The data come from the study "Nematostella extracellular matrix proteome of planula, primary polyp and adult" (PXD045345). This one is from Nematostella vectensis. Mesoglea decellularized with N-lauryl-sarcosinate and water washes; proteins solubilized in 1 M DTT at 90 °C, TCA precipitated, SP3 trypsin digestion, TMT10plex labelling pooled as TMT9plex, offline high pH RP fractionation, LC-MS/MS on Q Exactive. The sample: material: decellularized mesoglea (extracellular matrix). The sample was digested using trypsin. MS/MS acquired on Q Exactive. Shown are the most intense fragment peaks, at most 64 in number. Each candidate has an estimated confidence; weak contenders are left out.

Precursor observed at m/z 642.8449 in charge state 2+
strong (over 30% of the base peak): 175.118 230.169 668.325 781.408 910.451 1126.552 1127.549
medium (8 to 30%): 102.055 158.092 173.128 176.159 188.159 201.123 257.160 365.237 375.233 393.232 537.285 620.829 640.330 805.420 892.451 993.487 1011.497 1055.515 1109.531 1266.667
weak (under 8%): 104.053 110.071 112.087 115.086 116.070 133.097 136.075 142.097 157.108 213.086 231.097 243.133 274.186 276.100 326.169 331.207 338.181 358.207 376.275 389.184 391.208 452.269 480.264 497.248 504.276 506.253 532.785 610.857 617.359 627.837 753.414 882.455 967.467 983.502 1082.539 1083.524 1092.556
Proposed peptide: (+229.16)-YSGMLETVR (confidence 0.99)
Elemental formula: C53[13C]4H94N13[15N]O17S
Mass error: +0.5 ppm
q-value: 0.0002
Neutral mass: 1283.675 Da
Ions assigned: 102.055 Imm-E | 104.053 Imm-M | 112.087 Imm-R-NH3 | 136.075 Imm-Y | 157.108 y1-H2O | 158.092 y1-NH3 | 173.128 int(TV-CO) | 175.118 y1 | 201.123 int(TV) | 213.086 int(ET-H2O) | 230.169 cleaved tag | 231.097 int(ET) | 243.133 int(LE) | 257.160 y2-NH3 | 274.186 y2 | 276.100 int(SGM) | 358.207 y3-NH3 | 365.237 a1 | 375.233 y3 | 389.184 int(SGML) | 393.232 b1 | 452.269 a2 | 480.264 b2 | 504.276 y4 | 537.285 b3 | 617.359 y5 | 640.330 a4 | 668.325 b4 | 753.414 a5 | 781.408 b5 | 805.420 y7 | 882.455 a6 | 892.451 y8 | 910.451 b6 | 983.502 a7 | 993.487 b7-H2O | 1011.497 b7 | 1092.556 b8-H2O